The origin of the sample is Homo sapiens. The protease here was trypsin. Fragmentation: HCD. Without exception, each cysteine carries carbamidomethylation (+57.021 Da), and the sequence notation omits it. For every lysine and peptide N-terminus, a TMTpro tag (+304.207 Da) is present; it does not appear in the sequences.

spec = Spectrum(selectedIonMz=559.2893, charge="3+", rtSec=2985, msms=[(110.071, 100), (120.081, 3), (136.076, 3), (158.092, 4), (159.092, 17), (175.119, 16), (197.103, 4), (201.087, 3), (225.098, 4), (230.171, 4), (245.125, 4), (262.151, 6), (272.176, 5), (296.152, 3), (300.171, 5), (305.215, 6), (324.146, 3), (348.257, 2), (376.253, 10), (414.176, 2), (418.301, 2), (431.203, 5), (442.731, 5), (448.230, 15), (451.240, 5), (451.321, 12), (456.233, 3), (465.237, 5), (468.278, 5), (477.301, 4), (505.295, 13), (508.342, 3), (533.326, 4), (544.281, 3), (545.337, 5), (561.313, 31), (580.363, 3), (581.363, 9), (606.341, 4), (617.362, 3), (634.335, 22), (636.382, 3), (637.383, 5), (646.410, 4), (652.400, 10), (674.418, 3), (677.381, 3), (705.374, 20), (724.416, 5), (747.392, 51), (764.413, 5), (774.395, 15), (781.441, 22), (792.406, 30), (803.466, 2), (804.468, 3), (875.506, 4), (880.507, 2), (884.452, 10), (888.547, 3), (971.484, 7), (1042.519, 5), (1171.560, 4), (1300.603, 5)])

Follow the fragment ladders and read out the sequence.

Precursor m/z = 559.2893, charge = 3+, neutral mass = 1674.846 Da.

y fragments, read from the C-terminus, starting with one water and one proton (19.018):
y1 175.119: +156.101 = R
y2 262.151: +87.032 = S
y3 448.230: +186.079 = W
y4 561.313: +113.083 = L/I
y5 747.392: +186.079 = W
y6 884.452: +137.060 = H
y7 971.484: +87.032 = S
y8 1042.519: +71.035 = A
y9 1171.560: +129.041 = E
y10 1300.603: +129.043 = E
Subtract the last y ion from the whole peptide (MH+): 375.25 = A with the terminal +304.21

b series, read from the N-terminus, starting from a proton (1.007):
b1 376.253: +375.246 = A with the terminal +304.21
b2 505.295: +129.042 = E
b3 634.335: +129.040 = E
b4 705.374: +71.039 = A
b5 792.406: +87.032 = S

The matching peptide is AEEASHWLWSR; 1674.844 Da is its calculated mass. The mass differences alone cannot distinguish L from I.

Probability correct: 0.99
Annotated peaks: 110.07 (imm(H)) | 158.09 (y1-NH3) | 159.09 (imm(W)) | 175.12 (y1) | 197.10 (internal SH-CO) | 201.09 (internal EA) | 225.10 (internal SH) | 245.13 (y2-NH3) | 262.15 (y2) | 272.18 (internal WL-CO) | 296.15 (internal HW-CO) | 300.17 (internal WL) | 305.22 (tag ion) | 324.15 (internal HW) | 348.26 (a1) | 376.25 (b1) | 431.20 (y3-NH3) | 442.73 (y6^2) | 448.23 (y3) | 456.23 (b6-H2O^2) | 465.24 (b6^2) | 477.30 (a2) | 505.30 (b2) | 561.31 (y4) | 606.34 (a3) | 634.34 (b3) | 677.38 (a4) | 705.37 (b4) | 747.39 (y5) | 764.41 (a5) | 774.40 (b5-H2O) | 792.41 (b5) | 884.45 (y6) | 971.48 (y7) | 1042.52 (y8) | 1171.56 (y9) | 1300.60 (y10)